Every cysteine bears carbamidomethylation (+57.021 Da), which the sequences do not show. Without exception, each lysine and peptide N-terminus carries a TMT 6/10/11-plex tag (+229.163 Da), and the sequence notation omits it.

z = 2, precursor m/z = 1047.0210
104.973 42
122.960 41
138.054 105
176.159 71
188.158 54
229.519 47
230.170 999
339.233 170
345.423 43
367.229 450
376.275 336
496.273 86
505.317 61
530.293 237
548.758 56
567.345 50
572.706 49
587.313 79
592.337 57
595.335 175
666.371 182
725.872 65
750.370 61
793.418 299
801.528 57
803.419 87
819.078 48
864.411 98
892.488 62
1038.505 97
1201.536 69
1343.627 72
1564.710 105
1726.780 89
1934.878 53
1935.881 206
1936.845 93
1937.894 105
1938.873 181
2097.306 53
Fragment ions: 230.170 cleaved tag | 339.233 a1 | 367.229 b1 | 376.275 y1 | 505.317 y2 | 530.293 b2 | 548.758 b7-H2O++ | 587.313 b3 | 592.337 y3 | 750.370 b4 | 793.418 y5 | 864.411 b5 | 892.488 y6 | 1038.505 p-NH3++ | 1201.536 b8 | 1726.780 y13
Assignment: HYGYNSYSVSNSEK
ID confidence: 0.99
Modifications: only the fixed ones
Chemical formula: C87[13C]8H139N21[15N]2O30
Calculated monoisotopic mass: 2092.0267 Da
Intensity explained: 61%
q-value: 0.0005
Protein: Cathepsin B (CTSB, P07858)
Location: 224-237
Residues the ladder does not order: S6-S8, S10-N11

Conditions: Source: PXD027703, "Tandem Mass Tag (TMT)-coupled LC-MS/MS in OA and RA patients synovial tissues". The material is from Homo sapiens. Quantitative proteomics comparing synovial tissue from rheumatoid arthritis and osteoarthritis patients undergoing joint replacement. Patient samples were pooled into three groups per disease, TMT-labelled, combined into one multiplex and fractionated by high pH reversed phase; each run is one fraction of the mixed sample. Sample details: run type: fraction series; material: synovial tissue; mixed groups: rheumatoid arthritis pools and osteoarthritis pools; extract: high pH reversed-phase peptide fraction. The enzyme used for digestion was trypsin. Fragment spectra were generated by HCD and measured on Q Exactive.